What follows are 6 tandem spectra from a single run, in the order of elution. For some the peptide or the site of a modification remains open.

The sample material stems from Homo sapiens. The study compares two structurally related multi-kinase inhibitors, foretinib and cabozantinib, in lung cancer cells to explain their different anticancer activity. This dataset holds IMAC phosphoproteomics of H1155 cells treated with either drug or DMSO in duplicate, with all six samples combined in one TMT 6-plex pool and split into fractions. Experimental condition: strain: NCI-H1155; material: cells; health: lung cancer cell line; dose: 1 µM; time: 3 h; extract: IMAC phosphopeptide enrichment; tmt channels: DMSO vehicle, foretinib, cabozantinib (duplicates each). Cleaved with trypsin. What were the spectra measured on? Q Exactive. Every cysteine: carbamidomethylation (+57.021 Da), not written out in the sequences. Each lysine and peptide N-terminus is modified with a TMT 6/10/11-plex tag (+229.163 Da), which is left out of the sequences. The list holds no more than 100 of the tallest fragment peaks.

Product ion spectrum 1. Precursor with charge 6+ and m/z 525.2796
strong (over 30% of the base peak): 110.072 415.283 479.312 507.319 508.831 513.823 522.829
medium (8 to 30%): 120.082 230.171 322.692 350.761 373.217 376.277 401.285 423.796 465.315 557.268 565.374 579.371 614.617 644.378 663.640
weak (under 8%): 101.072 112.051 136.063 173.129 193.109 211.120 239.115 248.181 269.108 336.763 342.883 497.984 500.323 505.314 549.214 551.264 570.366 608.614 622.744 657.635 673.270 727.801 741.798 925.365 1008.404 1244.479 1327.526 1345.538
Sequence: LKEQSIFGDHRDEEEETHMK via the M+1 peak
Certainty: 99%
Also possible: none
Peaks accounted for: 101.072 imm(Q); 110.072 imm(H); 120.082 imm(F); 211.120 internal-TH-CO; 230.171 tag ion; 239.115 internal-TH; 269.108 internal-HM; 322.692 y3 2+; 350.761 b2 2+; 373.217 y4 2+; 376.277 y1; 415.283 b3 2+; 479.312 b4 2+; 507.319 y2; 513.823 b5-H2O 2+; 522.829 b5 2+; 557.268 y11 3+; 570.366 b6-H2O 2+; 579.371 b6 2+; 614.617 y13 3+; 644.378 y3; 663.640 y14 3+

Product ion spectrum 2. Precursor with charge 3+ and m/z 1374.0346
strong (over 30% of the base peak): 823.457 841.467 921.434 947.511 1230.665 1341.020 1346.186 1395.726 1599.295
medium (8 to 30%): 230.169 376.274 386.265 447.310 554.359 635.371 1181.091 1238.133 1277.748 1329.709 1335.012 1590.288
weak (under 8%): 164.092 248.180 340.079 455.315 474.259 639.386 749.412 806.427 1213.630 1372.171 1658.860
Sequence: RVS[+79.9663]GPDPKPGSNCSPAQSVLSEVPSVPTNGMAK via the M+2 peak
Certainty: 80%
Also possible: none
Peaks accounted for: 230.169 tag ion; 376.274 y1; 386.265 b1; 447.310 y2; 455.315 internal-PK; 474.259 y7 2+; 554.359 b3-H3PO4; 635.371 y4; 639.386 b8-H3PO4 2+; 749.412 y5; 823.457 b6-H3PO4; 921.434 b6; 947.511 y7; 1213.630 y10-NH3; 1230.665 y10; 1346.186 b22-H3PO4 2+; 1372.171 y25 2+; 1395.726 b23-H3PO4 2+

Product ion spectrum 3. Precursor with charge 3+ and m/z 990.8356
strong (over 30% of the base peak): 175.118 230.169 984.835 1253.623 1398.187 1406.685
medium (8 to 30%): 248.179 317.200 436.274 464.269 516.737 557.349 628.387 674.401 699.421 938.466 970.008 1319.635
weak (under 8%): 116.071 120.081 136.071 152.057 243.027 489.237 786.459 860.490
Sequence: SFPLWYEEALKDEEERAQDR via the M+1 peak
Certainty: 90%
Also possible: none
Peaks accounted for: 120.081 imm(F); 175.118 y1; 230.169 tag ion; 317.200 b1; 436.274 a2; 464.269 b2; 489.237 y4; 516.737 y8 2+; 674.401 b4; 860.490 b5; 984.835 parent-NH3 3+; 1253.623 y18 2+; 1398.187 b19 2+

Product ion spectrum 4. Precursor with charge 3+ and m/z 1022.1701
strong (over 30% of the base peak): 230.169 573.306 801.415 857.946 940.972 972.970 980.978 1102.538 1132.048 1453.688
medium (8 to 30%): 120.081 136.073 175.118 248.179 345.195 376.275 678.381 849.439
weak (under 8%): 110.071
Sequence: DIDLDSVDMDETEREVEYFKR via the M+2 peak
Certainty: 90%
Also possible: none
Peaks accounted for: 120.081 imm(F); 136.073 imm(Y); 175.118 y1; 230.169 tag ion; 345.195 b1; 573.306 b3; 678.381 y8 2+; 801.415 b5; 849.439 y11-NH3 2+; 857.946 y11 2+; 980.978 y13 2+; 1102.538 b8

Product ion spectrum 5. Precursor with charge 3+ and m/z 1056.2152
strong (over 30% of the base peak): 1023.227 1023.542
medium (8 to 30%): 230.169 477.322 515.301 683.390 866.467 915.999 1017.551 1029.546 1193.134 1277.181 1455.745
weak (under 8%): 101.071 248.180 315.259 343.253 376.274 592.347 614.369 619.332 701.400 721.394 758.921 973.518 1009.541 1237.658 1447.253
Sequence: LGDVS[+79.9663]PTQIDVSQFGSFKEDTK via the M+1 peak
Certainty: 80%
Also possible: LGDVSPT[+79.9663]QIDVSQFGSFKEDTK via the M+1 peak 15%
The peaks do not settle the modification site.
Peaks accounted for, taking the likeliest candidate: 101.071 imm(Q); 230.169 tag ion; 315.259 a1; 343.253 b1; 376.274 y1; 477.322 y2; 515.301 b3; 592.347 y3; 614.369 b4; 683.390 b5-H3PO4; 721.394 y4; 758.921 y9 2+; 866.467 y11 2+; 915.999 y12 2+; 973.518 y13 2+; 1009.541 b8-H3PO4; 1023.227 parent-H3PO4 3+; 1193.134 y17 2+; 1237.658 b10-H3PO4; 1277.181 y19-H3PO4 2+

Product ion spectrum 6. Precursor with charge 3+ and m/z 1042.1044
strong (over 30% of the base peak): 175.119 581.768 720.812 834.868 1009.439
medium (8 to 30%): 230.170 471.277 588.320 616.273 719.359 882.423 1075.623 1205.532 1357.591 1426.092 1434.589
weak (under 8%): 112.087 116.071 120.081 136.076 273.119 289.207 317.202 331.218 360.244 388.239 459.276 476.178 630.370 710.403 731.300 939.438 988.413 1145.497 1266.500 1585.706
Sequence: SAAEMYGS[+79.9663]SFDLDYDFQRDYYDR via the M+1 peak
Certainty: 90%
Also possible: SAAEMYGSS[+79.9663]FDLDYDFQRDYYDR via the M+1 peak 10%
The peaks do not settle the modification site.
Peaks accounted for, taking the likeliest candidate: 112.087 imm(R-NH3); 120.081 imm(F); 136.076 imm(Y); 175.119 y1; 230.170 tag ion; 273.119 y2-NH3; 289.207 a1; 317.202 b1; 360.244 a2; 388.239 b2; 459.276 b3; 581.768 y8 2+; 588.320 b4; 616.273 y4; 719.359 b5; 720.812 y10 2+; 731.300 y5; 834.868 y12 2+; 882.423 b6; 939.438 b7; 1009.439 y15 2+; 1145.497 y8-NH3; 1205.532 b19-H3PO4 2+; 1357.591 b11-H3PO4; 1585.706 b13-H3PO4